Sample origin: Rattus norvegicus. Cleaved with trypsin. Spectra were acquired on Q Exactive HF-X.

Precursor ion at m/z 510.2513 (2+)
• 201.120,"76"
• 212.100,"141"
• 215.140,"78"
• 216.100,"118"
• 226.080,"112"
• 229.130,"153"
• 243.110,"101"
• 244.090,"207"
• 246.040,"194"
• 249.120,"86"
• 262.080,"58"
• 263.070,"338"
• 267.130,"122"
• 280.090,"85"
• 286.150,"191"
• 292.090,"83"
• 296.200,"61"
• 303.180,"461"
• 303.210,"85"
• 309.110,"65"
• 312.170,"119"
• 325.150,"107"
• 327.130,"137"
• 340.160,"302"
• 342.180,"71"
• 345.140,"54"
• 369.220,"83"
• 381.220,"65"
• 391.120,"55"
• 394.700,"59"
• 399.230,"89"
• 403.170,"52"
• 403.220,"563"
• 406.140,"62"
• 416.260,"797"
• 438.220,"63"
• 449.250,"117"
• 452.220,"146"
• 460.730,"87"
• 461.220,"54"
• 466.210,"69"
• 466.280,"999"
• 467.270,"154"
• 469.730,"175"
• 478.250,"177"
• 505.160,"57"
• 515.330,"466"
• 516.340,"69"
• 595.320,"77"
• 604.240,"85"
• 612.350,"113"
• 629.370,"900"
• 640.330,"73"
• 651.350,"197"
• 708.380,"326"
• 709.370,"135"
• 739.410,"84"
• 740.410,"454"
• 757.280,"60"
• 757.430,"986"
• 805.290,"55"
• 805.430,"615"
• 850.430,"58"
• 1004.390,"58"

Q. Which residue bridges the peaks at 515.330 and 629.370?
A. The two peaks differ by 114.040; this matches asparagine (N), residue mass 114.043.

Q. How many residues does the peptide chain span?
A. The peptide has 8 residues.

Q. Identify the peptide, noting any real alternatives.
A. DM[Oxidation]QNVLQR (99%)

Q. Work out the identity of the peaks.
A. 303.18: y2 | 416.26: y3 | 515.33: y4 | 629.37: y5 | 757.43: y6 | 263.07: b2 | 604.24: b5 | 286.15: y2-NH3 | 399.23: y3-NH3 | 612.35: y5-NH3 | 740.41: y6-NH3 | 327.13: b3-CH4SO | 478.25: parent-CH4SO++ | 342.18: int QNV